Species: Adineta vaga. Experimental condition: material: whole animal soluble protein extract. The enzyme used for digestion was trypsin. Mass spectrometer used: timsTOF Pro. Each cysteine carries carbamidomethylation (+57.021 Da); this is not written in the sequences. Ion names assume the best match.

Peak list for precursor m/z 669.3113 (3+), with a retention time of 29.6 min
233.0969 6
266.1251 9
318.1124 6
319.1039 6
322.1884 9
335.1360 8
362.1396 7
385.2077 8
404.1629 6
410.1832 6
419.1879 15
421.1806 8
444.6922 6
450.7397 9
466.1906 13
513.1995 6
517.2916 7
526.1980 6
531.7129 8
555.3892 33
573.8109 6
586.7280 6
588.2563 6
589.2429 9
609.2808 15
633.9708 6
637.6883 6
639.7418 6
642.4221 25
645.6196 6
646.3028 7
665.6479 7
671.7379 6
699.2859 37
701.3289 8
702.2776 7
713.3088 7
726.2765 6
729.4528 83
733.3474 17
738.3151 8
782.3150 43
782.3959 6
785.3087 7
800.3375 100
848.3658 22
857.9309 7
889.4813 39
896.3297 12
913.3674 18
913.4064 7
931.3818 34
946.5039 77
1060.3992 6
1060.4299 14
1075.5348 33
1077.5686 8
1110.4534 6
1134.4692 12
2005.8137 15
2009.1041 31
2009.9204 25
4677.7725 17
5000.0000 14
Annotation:
800.3375: b_7
729.4528: y_7
946.5039: y_9
782.3150: b_7-H2O
889.4813: y_8
699.2859: b_6
931.3818: b_8
1075.5348: y_10
555.3892: y_5
642.4221: y_6
913.3674: b_8-H2O
1060.4299: b_9
466.1906: b_8^2
266.1251: int(HQ)
385.2077: int(SSPL)
362.1396: int(TME)
726.2765: b_13^2
318.1124: int(MEG)
233.0969: int(TM)
Rank 1: SMHQSQTMEGCSSPLVVK
Assignment confidence: highly likely, 90%
Modified residues: only the fixed ones
Chemical formula: C81H136N24O29S3
Calculated mass: 2004.9067 Da
Share of listed intensity explained: 58%
Bonds covered: 8 of 17
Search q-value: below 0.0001